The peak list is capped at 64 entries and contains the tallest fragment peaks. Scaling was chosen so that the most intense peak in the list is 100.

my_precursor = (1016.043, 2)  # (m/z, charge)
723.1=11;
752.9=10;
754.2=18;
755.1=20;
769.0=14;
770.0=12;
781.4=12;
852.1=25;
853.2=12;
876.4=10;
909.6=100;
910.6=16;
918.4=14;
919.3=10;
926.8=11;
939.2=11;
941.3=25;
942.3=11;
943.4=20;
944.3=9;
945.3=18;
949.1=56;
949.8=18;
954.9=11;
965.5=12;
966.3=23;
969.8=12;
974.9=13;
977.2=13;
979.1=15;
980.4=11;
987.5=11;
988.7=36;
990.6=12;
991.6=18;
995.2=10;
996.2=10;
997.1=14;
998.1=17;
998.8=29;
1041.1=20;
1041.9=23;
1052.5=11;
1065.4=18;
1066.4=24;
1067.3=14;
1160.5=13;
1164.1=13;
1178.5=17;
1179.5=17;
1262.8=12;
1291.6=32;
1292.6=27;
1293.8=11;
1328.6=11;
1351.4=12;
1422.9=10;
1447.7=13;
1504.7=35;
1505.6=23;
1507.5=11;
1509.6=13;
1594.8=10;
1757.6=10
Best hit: VNPCIGGVILFHETLYQK (firm)
Monoisotopic mass: 2030.0659 Da
Neutral mass: 2030.071 Da
Order taken from the database: V1-N2, P3-I5, G7-V8, H12-K18
Annotated peaks:
918.4: y7
1065.4: y8
1178.5: y9
1291.6: y10
1447.7: y12
1504.7: y13
752.9: y13^2
909.6: y16^2
966.3: b10 or y17^2
919.3: y7 13C
1292.6: y10 13C
1505.6: y13 13C

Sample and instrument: Peptides were produced with trypsin as the protease. MS2 fragmentation method: CID. Fragment m/z values are accurate only to about 0.5.